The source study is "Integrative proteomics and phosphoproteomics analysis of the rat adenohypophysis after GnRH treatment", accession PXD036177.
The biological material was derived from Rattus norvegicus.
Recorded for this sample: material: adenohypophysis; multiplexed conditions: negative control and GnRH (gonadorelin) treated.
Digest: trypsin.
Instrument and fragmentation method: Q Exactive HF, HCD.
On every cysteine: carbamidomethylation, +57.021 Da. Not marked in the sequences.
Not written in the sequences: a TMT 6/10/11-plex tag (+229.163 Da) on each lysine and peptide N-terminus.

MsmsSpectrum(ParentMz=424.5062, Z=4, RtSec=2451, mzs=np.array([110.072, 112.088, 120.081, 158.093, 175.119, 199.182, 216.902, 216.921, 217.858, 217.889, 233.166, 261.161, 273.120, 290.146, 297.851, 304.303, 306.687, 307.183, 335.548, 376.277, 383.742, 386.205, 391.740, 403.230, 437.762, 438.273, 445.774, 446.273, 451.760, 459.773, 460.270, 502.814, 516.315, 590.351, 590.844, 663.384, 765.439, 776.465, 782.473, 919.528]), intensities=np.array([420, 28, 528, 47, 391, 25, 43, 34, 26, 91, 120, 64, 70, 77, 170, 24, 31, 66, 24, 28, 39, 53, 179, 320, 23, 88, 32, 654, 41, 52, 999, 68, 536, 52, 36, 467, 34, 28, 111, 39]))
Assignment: RPEIGHIFLLDR
Assignment confidence: confident
Matched intensity: 76% | Bond coverage: 8 of 11 | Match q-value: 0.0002
Fragment ions: 175.119 y(1), 290.146 y(2), 403.230 y(3), 516.315 y(4), 663.384 y(5), 776.465 y(6), 306.687 b(3)++, 782.473 b(5), 391.740 b(5)++, 919.528 b(6), 460.270 b(6)++, 307.183 b(6)+++, 590.351 b(8)++, 158.093 y(1)-NH3, 273.120 y(2)-NH3, 386.205 y(3)-NH3, 765.439 b(5)-NH3, 451.760 b(6)-NH3++, 233.166 internal IF-CO, 261.161 internal IF, 110.072 imm H, 112.088 imm R-NH3, 120.081 imm F